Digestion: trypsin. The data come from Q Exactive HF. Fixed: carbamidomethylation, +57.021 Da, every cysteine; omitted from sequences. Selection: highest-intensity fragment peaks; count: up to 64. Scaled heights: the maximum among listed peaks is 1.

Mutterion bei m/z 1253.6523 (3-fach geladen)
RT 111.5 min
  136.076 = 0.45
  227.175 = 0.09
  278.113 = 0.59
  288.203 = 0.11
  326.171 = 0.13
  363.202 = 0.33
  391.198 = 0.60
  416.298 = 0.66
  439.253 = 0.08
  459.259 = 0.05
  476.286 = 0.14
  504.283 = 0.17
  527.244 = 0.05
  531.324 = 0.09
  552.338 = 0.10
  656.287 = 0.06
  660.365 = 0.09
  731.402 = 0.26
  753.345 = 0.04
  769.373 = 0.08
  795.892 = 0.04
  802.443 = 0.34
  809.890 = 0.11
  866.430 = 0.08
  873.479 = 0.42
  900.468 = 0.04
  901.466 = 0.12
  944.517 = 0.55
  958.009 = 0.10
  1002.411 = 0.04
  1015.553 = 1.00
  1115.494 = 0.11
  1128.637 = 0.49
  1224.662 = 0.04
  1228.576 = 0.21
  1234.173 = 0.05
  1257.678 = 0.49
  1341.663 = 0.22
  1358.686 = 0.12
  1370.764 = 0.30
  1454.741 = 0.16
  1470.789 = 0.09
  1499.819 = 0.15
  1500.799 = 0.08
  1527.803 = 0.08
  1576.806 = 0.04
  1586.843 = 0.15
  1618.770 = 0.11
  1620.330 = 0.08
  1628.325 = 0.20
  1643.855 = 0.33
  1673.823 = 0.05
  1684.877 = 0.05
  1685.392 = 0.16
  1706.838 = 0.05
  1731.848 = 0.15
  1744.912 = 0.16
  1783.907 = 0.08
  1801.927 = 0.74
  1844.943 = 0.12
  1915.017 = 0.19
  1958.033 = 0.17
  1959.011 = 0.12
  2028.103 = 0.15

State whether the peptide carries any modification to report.
No reportable modification.

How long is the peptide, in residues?
It has 37 residues.

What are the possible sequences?
GGYIISDNSSGNKPDIILIGTGSELEIAAAAAEDLRK
Confidence: 99%

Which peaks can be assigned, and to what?
416.298 → y3
531.324 → y4
660.365 → y5
731.402 → y6
802.443 → y7
873.479 → y8
944.517 → y9
1015.553 → y10
1128.637 → y11
1257.678 → y12
1370.764 → y13
1499.819 → y14
1586.843 → y15
1643.855 → y16
1744.912 → y17
1801.927 → y18
901.466 → y18(2+)
1915.017 → y19
958.009 → y19(2+)
2028.103 → y20
1628.325 → y32(2+)
1684.877 → y33(2+)
278.113 → b3
391.198 → b4
504.283 → b5
753.345 → b15(2+)
1618.770 → b16
809.890 → b16(2+)
1731.848 → b17
866.430 → b17(2+)
1844.943 → b18
1958.033 → b19
1783.907 → y18-H2O
1224.662 → y24-H2O(2+)
363.202 → a4
476.286 → a5
227.175 → int II
326.171 → int PDI
439.253 → int PDII
552.338 → int PDIIL
136.076 → imm(Y)
1685.392 → y33(2+) M+1

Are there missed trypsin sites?
1: after R36.